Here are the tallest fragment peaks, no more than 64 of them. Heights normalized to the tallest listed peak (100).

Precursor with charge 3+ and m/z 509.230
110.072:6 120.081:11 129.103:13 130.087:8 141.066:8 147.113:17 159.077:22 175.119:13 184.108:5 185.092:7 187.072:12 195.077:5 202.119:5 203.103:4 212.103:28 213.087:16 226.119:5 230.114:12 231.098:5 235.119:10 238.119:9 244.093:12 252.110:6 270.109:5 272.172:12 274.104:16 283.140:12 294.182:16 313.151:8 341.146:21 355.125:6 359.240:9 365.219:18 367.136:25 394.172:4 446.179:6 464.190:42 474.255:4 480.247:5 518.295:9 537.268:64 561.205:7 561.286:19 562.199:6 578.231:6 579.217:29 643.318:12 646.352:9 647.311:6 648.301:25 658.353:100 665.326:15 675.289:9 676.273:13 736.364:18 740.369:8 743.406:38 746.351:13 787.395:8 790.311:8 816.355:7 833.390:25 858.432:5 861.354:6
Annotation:
- 147.11: y1
- 294.18: y2
- 365.22: y3
- 480.25: y4
- 537.27: y5
- 665.33: y6
- 736.36: y7
- 213.09: b2
- 464.19: b4
- 579.22: b5
- 676.27: b6
- 790.31: b7
- 861.35: b8
- 129.10: y1-H2O
- 130.09: y1-NH3
- 647.31: y6-H2O
- 648.30: y6-NH3
- 195.08: b2-H2O
- 446.18: b4-H2O
- 561.21: b5-H2O
- 185.09: a2
- 184.11: internal-PN-CO
- 187.07: internal-DA
- 212.10: internal-PN
- 235.12: internal-PH
- 244.09: internal-GDA
- 252.11: internal-HN
- 283.14: internal-PNA
- 367.14: internal-HND
- 675.29: internal-PHNDPN
- 110.07: immonium H
- 120.08: immonium F
Top candidate: DPHNDPNAQGDAFK [0.99]
PTMs: none
Share of listed intensity explained: 53%
Source protein: U1 small nuclear ribonucleoprotein 70 kDa (SNRNP70, P08621)
Position in protein: 90-103
Species: Homo sapiens
Neutral mass: 1524.668 Da
Stretches of unproven order: D1-P2, H3-N4
Probably mixed in: TGDPQETLR/2 at m/z 508.76, with b2 159.08, y1 175.12, b3 274.10, y4 518.30, y5 646.35, y6 743.41, y7 858.43

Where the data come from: The origin of the sample is Homo sapiens. The sample: strain: HEK293T; material: cells; method: Q Exactive, data-dependent MS/MS. Note that fragmentation was by HCD.